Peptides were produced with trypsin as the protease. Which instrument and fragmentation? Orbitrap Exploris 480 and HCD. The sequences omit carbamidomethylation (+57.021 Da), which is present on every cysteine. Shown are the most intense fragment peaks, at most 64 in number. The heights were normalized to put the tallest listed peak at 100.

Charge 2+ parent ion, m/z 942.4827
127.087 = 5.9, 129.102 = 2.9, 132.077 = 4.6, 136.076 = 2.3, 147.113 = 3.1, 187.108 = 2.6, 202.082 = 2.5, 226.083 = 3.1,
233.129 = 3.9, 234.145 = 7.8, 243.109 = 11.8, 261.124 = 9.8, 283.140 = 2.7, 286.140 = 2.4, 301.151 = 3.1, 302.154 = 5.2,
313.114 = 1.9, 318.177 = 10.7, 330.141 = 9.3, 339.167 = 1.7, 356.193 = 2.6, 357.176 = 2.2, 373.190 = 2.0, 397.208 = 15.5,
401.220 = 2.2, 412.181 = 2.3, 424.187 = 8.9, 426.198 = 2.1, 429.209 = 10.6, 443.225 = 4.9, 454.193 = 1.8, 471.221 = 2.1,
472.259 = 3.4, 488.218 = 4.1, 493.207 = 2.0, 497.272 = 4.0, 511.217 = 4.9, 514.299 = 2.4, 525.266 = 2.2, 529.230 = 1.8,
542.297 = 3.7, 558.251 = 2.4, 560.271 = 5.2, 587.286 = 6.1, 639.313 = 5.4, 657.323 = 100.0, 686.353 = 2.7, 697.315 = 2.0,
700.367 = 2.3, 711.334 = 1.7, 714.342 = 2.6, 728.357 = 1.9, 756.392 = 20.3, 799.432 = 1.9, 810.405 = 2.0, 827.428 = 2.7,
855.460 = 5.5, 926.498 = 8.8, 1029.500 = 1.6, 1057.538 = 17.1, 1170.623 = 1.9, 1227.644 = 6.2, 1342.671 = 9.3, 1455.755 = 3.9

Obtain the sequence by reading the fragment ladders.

The uncharged mass of the precursor at m/z 942.4827 (2+) is 1882.951 Da.

From a start of water plus a proton (19.018), the y ions read from the C-terminal end:
y1 147.113: +128.095 = K
y2 234.145: +87.032 = S
y3 397.208: +163.063 = Y
y4 560.271: +163.063 = Y
y6 756.392: +196.121 = perhaps P + V (order unknown)
y7 855.460: +99.068 = V
y8 926.498: +71.038 = A
y9 1057.538: +131.040 = M
y10 1170.623: +113.085 = L/I
y12 1342.671: +172.048 = perhaps D + G (order unknown)
y13 1455.755: +113.084 = L/I
Beyond the last y ion, up to the whole peptide (MH+): 428.20 = a gap of unknown composition

b ions read from the N-terminal end; the starting point is a proton (1.007):
b2 187.108: +186.101 = perhaps S + V (order unknown)
b3 301.151: +114.043 = N
b4 429.209: +128.058 = Q
b5 542.297: +113.088 = L/I
b6 657.323: +115.026 = D
b7 714.342: +57.019 = G
b8 827.428: +113.086 = L/I
b10 1029.500: +202.072 = perhaps A + M, or D + S (order unknown)
b12 1227.644: +198.144 = a gap consistent with V + V

From b 1227.644, y 756.392 and the neutral mass: 99.07 = V
From b 1227.644, y 560.271 and the neutral mass: 97.05 = P

Partial sequence: [gap 186.101]NQLDGLMAVVPYYSK. Mass does not tell L from I, so L stands for either.

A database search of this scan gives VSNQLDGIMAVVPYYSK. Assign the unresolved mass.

- VS: calculated 186.100, observed 186.101
Its calculated mass is 1882.950 Da, and the precursor gives 1882.951.

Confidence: 0.99
Ion assignments: 129.102 = y1-H2O | 136.076 = immonium Y | 147.113 = y1 | 187.108 = b2 | 202.082 = internal-SN | 233.129 = internal-PY-CO | 234.145 = y2 | 243.109 = internal-NQ | 261.124 = internal-PY | 283.140 = b3-H2O | 286.140 = internal-LDG | 301.151 = b3 | 302.154 = internal-GIM | 330.141 = internal-SNQ | 356.193 = internal-NQL | 357.176 = internal-QLD | 373.190 = internal-GIMA | 397.208 = y3 | 401.220 = internal-MAVV | 412.181 = b4-NH3 | 424.187 = internal-PYY | 429.209 = b4 | 443.225 = internal-SNQL | 471.221 = internal-NQLD | 511.217 = internal-PYYS | 514.299 = a5 | 525.266 = b5-NH3 | 542.297 = b5 | 560.271 = y4 | 639.313 = b6-H2O | 657.323 = b6 | 697.315 = b7-NH3 | 714.342 = b7 | 756.392 = y6 | 799.432 = a8 | 810.405 = b8-NH3 | 827.428 = b8 | 855.460 = y7 | 926.498 = y8 | 1029.500 = b10 | 1057.538 = y9 | 1170.623 = y10 | 1227.644 = b12 | 1342.671 = y12 | 1455.755 = y13